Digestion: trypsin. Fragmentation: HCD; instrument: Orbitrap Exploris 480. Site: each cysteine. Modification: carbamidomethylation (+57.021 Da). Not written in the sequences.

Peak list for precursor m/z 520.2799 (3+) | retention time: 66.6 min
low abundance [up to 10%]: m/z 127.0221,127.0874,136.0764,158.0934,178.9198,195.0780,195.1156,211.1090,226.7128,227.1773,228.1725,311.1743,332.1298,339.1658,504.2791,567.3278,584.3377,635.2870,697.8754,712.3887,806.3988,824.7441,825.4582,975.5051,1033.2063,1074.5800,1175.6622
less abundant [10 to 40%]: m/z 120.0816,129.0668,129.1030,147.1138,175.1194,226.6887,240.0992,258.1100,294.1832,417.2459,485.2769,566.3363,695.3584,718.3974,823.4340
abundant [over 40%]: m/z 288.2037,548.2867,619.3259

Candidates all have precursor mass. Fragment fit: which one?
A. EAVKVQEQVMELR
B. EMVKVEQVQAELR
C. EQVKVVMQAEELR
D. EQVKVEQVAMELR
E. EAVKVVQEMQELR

Selected: D, EQVKVEQVAMELR.

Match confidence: 99%
What each peak is: 619.3259: y5; 548.2867: y4; 288.2037: y2; 417.2459: y3; 718.3974: y6; 240.0992: b2-H2O; 175.1194: y1; 566.3363: b5-H2O; 823.4340: b7-H2O; 485.2769: b4; 258.1100: b2; 228.1725: int VK; 158.0934: y1-NH3; 1074.5800: y9; 332.1298: int AME; 339.1658: b3-H2O; 584.3377: b5; 975.5051: y8